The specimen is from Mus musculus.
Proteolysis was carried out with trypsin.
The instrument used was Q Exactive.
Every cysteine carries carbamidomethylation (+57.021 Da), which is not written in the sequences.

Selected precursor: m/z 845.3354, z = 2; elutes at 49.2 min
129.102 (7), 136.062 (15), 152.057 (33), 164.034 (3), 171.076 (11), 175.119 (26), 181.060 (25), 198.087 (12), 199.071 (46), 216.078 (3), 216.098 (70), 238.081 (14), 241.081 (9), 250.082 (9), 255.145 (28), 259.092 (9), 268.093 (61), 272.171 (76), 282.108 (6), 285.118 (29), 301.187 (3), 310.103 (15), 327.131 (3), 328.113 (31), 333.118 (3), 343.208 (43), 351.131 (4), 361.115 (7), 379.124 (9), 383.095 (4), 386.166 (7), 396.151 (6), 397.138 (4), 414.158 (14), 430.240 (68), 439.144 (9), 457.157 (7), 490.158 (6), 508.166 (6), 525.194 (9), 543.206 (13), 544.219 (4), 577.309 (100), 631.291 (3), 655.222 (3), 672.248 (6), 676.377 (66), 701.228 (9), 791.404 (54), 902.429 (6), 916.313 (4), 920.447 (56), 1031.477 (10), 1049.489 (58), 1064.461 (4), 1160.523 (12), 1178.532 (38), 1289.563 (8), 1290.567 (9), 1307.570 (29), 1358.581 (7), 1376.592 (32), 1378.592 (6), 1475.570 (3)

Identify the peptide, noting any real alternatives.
{"SQS(+79.97)EEEEDVFSAPR": "99%"}

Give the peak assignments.
175.119 -> y1, 198.087 -> b2-H2O, 199.071 -> b2-NH3, 216.098 -> b2, 241.081 -> int EE-H2O, 255.145 -> y2-NH3, 259.092 -> int EE, 272.171 -> y2, 285.118 -> b3-H3PO4, 343.208 -> y3, 383.095 -> b3, 414.158 -> b4-H3PO4, 430.240 -> y4, 543.206 -> b5-H3PO4, 577.309 -> y5, 672.248 -> b6-H3PO4, 676.377 -> y6, 791.404 -> y7, 902.429 -> y8-H2O, 916.313 -> b8-H3PO4, 920.447 -> y8, 1031.477 -> y9-H2O, 1049.489 -> y9, 1160.523 -> y10-H2O, 1178.532 -> y10, 1289.563 -> y11-H2O, 1290.567 -> y11-H2O iso1, 1307.570 -> y11, 1376.592 -> y12-H3PO4

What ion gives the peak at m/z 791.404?
Ion y7 is the peak at m/z 791.404: the last 7 residues (DVFSAPR), charge 1+.

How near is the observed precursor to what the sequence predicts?
The m/z calculates to 845.3356, so the error is -0.3 ppm.